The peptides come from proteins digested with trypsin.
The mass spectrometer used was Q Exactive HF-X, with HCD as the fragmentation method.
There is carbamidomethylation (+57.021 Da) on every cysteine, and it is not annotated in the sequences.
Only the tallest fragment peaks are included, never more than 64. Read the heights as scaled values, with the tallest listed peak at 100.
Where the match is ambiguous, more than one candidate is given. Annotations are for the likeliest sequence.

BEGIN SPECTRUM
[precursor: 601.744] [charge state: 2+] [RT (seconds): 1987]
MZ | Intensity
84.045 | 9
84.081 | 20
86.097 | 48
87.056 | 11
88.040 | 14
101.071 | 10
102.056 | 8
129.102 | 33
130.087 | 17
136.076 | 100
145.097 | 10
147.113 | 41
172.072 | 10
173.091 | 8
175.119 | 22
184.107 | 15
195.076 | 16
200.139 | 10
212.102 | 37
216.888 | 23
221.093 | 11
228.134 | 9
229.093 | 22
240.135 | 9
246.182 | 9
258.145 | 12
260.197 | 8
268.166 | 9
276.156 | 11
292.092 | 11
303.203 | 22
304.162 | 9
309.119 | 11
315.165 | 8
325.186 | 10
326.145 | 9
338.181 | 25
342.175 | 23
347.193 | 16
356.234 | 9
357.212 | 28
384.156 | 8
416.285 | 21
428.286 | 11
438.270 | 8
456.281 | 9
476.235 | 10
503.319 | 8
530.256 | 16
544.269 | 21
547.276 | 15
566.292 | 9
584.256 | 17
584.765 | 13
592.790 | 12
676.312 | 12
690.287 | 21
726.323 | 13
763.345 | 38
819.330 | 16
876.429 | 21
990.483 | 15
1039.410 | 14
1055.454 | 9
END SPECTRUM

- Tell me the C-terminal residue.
  R, that is, arginine.

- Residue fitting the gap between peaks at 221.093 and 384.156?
  Measured gap 163.063 versus residue mass 163.063: a match to tyrosine (Y).

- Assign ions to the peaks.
  175.119: y1 +R
304.162: y2 +E
530.256: y4 +PE
690.287: y5 +C
819.330: y6 +E
1039.410: y8 +GY
221.093: b2 +YG
384.156: b3 +Y
84.045: imm E-H2O
102.056: imm E
136.076: imm Y

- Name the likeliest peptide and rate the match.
  YGYECPEER
Match confidence: 0.99

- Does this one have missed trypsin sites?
  None.

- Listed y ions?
  y1, y2, y4, y5, y6 and y8.